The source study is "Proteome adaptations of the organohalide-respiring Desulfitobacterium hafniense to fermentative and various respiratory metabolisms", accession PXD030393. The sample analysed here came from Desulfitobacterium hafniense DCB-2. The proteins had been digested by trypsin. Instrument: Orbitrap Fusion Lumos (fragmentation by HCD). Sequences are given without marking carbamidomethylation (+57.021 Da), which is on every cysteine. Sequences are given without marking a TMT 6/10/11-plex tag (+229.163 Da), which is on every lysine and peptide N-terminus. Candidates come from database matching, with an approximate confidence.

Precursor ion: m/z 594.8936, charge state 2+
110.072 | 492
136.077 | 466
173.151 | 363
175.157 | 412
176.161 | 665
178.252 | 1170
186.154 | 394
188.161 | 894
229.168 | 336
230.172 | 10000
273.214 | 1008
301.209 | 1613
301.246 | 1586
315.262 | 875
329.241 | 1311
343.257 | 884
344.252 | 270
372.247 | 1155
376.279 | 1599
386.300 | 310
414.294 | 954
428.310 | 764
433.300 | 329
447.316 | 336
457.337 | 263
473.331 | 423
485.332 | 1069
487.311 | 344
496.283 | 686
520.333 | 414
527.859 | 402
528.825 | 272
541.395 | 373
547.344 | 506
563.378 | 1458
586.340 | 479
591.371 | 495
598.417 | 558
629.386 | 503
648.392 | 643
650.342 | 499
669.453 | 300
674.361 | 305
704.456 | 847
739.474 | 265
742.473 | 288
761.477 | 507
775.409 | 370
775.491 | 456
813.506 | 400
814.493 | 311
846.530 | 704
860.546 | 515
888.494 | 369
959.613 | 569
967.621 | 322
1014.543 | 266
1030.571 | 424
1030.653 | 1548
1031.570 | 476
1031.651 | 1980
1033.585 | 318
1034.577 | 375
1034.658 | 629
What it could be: {"AAILASGK": "99%"}
PTMs: only the fixed ones | Calculated mass: 1187.7644 Da | Mass error: +7.0 ppm | Protein: Putative cell wall binding repeat 2-containing protein (Dhaf_1321, B8G259)
Labelled peaks:
230.172 whole tag
273.214 a1
301.209 b1
344.252 a2
372.247 b2
376.279 y1
433.300 y2
457.337 a3
485.332 b3
520.333 y3
591.371 y4
598.417 b4
669.453 b5
704.456 y5
813.506 b7